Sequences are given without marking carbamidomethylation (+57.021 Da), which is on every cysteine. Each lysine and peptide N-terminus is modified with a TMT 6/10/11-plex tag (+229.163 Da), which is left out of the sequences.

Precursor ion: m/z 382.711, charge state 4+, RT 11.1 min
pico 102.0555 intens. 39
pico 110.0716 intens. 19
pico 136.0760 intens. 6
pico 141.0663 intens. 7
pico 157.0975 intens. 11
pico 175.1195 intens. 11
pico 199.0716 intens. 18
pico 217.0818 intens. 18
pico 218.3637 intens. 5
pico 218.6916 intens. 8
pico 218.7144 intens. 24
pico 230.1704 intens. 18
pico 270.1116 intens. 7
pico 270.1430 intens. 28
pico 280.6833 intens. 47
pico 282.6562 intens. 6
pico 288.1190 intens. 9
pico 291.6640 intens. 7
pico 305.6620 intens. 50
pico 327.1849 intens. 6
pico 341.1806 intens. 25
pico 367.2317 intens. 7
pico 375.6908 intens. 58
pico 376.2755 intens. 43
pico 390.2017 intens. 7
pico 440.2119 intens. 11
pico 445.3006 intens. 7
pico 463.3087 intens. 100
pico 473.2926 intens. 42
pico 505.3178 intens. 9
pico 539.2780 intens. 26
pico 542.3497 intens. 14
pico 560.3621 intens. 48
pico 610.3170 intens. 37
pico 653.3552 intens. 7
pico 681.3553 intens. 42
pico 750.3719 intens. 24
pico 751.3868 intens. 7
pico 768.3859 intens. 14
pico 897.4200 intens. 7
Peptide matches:
  HGDAASEAPSK (confident)
Mods: only the fixed ones
Formula: C59[13C]8H108N16[15N]2O22
Theoretical neutral mass: 1526.8095 Da
Backbone bonds with an ion: 8 of 10
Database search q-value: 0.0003
Neutral mass: 1526.815 Da
Residues the ladder does not order: G2-D3, E7-A8
Fragment ions:
pico 102.0555 intens. 39 <imm. E>
pico 110.0716 intens. 19 <imm. H>
pico 136.0760 intens. 6 <unknown>
pico 141.0663 intens. 7 <unknown>
pico 157.0975 intens. 11 <unknown>
pico 175.1195 intens. 11 <unknown>
pico 199.0716 intens. 18 <SE-H2O internal>
pico 217.0818 intens. 18 <SE internal>
pico 218.3637 intens. 5 <unknown>
pico 218.6916 intens. 8 <unknown>
pico 218.7144 intens. 24 <unknown>
pico 230.1704 intens. 18 <intact tag>
pico 270.1116 intens. 7 <ASE-H2O internal>
pico 270.1430 intens. 28 <b3 2+>
pico 280.6833 intens. 47 <y3 2+>
pico 282.6562 intens. 6 <unknown>
pico 288.1190 intens. 9 <ASE internal>
pico 291.6640 intens. 7 <unknown>
pico 305.6620 intens. 50 <b4 2+>
pico 327.1849 intens. 6 <unknown>
pico 341.1806 intens. 25 <b5 2+>
pico 367.2317 intens. 7 <b1>
pico 375.6908 intens. 58 <b6-H2O 2+>
pico 376.2755 intens. 43 <y1>
pico 390.2017 intens. 7 <unknown>
pico 440.2119 intens. 11 <b7-H2O 2+>
pico 445.3006 intens. 7 <y2-H2O>
pico 463.3087 intens. 100 <y2>
pico 473.2926 intens. 42 <unknown>
pico 505.3178 intens. 9 <unknown>
pico 539.2780 intens. 26 <b3>
pico 542.3497 intens. 14 <y3-H2O>
pico 560.3621 intens. 48 <y3>
pico 610.3170 intens. 37 <b4>
pico 653.3552 intens. 7 <a5>
pico 681.3553 intens. 42 <b5>
pico 750.3719 intens. 24 <b6-H2O>
pico 751.3868 intens. 7 <unknown>
pico 768.3859 intens. 14 <b6>
pico 897.4200 intens. 7 <unknown>

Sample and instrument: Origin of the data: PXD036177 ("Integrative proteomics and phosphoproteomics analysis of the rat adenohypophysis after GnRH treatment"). The sample material stems from Rattus norvegicus. Protease for the digest: trypsin. Mass spectrometer Q Exactive HF, fragmentation HCD.